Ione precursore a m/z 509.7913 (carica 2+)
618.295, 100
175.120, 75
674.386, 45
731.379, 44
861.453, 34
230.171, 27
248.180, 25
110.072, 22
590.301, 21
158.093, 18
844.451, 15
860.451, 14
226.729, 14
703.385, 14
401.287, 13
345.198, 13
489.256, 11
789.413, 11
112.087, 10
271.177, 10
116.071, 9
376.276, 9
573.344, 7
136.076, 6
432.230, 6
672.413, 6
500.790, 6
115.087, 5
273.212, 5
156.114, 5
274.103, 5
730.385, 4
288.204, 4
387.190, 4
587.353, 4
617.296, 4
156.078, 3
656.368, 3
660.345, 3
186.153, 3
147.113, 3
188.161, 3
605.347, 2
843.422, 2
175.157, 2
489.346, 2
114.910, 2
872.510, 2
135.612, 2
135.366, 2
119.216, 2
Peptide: [TMT6plex]-DSGEILR
Match probability: 0.90
Close rivals: none in contention
Modifications: a TMT 6/10/11-plex tag on the N-terminus
Theoretical neutral mass: 1017.5658 Da
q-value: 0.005
Precursor neutral mass: 1017.568 Da
Explained peaks:
618.295: b_4
175.120: y_1
674.386: y_6
731.379: b_5
230.171: cleaved tag
590.301: a_4
158.093: y_1-17
703.385: a_5
401.287: y_3
345.198: b_1
489.256: b_3
112.087: imm(R-17)
271.177: y_2-17
432.230: b_2
500.790: parent-18(2+)
274.103: int(SGE)
288.204: y_2
387.190: int(SGEI)
587.353: y_5
656.368: y_6-18

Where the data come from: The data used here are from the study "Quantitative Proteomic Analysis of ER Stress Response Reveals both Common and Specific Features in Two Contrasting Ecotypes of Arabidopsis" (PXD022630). Taxon: Arabidopsis thaliana. Sample details: material: whole seedlings. Enzymatic digestion was performed using trypsin. Mass spectrometer Q Exactive, fragmentation HCD.